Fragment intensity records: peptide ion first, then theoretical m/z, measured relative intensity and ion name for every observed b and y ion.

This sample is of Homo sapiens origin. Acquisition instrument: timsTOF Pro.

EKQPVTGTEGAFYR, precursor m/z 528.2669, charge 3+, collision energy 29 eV
'258.145','825' b2
'338.182','860' y2
'386.203','573' b3
'421.224','259' b8++
'485.251','524' y3
'556.288','867' y4
'582.325','644' b5
'599.299','490' y11++
'613.309','1000' y5
'623.309','308' b12++
'727.375','448' y13++
'742.352','881' y6
'843.400','587' y7
'900.421','441' y8
'1001.469','497' y9

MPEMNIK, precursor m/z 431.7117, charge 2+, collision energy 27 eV
'260.197','266' y2
'358.143','500' b3
'374.240','411' y3
'505.280','511' y4
'634.323','1000' y5
'731.376','936' y6

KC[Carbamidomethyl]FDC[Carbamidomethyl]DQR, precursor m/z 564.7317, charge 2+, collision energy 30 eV
'303.178','794' y2
'578.235','432' y4
'693.262','1000' y5
'826.286','411' b6
'840.331','205' y6
'1000.361','546' y7

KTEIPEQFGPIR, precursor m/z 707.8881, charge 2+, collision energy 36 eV
'472.277','778' b4
'589.346','933' y5
'846.447','489' y7
'943.500','1000' y8
'1030.520','767' b9
'1056.584','522' y9
'1185.626','289' y10

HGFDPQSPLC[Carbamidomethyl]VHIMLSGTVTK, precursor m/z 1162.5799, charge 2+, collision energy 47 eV
'457.183','1000' b4
'592.330','470' y6
'682.294','260' b6
'769.326','350' b7
'1086.598','500' y10

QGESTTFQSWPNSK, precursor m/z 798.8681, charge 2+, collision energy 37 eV
'315.130','546' b3
'445.241','516' y4
'604.257','571' b6
'631.320','460' y5
'718.352','273' y6
'846.410','472' y7
'993.479','366' y8
'1094.526','1000' y9
'1195.574','478' y10
'1282.606','273' y11
'1468.670','317' y13

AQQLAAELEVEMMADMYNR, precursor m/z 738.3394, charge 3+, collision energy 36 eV
'441.246','490' b4
'512.283','669' b5
'516.209','1000' y8++
'583.266','745' y4
'583.320','910' b6
'698.293','689' y5
'769.330','352' y6
'900.370','586' y7
'1031.411','531' y8
'1053.557','379' b10

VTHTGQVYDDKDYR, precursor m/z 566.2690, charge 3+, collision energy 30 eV
'201.123','288' b2
'338.182','964' y2
'348.669','297' y5++
'406.183','522' y6++
'439.230','261' b4
'453.209','496' y3
'487.714','276' y7++
'496.251','249' b5
'581.304','350' y4
'624.310','982' b6
'629.789','522' y10++
'680.312','288' y11++
'696.331','332' y5
'723.378','240' b7
'748.842','377' y12++
'799.366','243' y13++
'811.358','1000' y6
'974.421','790' y7
'1001.469','193' b9
'1073.490','220' y8
'1258.570','190' y10
'1359.618','184' y11

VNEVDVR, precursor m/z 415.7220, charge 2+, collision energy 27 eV
'274.187','721' y2
'389.214','1000' y3
'488.283','500' y4
'557.257','433' b5
'617.325','591' y5
'731.368','635' y6

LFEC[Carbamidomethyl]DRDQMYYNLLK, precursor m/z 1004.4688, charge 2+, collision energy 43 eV
'373.281','515' y3
'650.387','849' y5
'665.260','1000' b5
'936.388','212' b7
'1064.447','565' b8
'1195.487','667' b9

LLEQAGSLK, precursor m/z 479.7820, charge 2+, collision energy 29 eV
'260.197','220' y2
'347.229','96' y3
'356.218','98' b3
'404.250','708' y4
'475.287','659' y5
'603.346','626' y6
'612.335','355' b6
'699.367','120' b7
'732.389','1000' y7
'845.473','556' y8

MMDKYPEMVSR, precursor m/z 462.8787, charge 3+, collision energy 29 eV
'262.151','133' y2
'311.155','149' y5++
'359.681','210' y6++
'361.219','179' y3
'378.115','188' b3
'492.260','278' y4
'505.260','212' y8++
'506.210','204' b4
'621.302','371' y5
'669.273','50' b5
'718.355','1000' y6
'766.326','91' b6
'881.419','391' y7
'1009.514','103' y8
'1124.541','107' y9

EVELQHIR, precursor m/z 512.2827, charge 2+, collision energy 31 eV
'288.203','505' y2
'425.262','584' y3
'553.320','1000' y4
'599.304','437' b5
'666.405','295' y5
'736.362','547' b6
'795.447','869' y6
'894.516','316' y7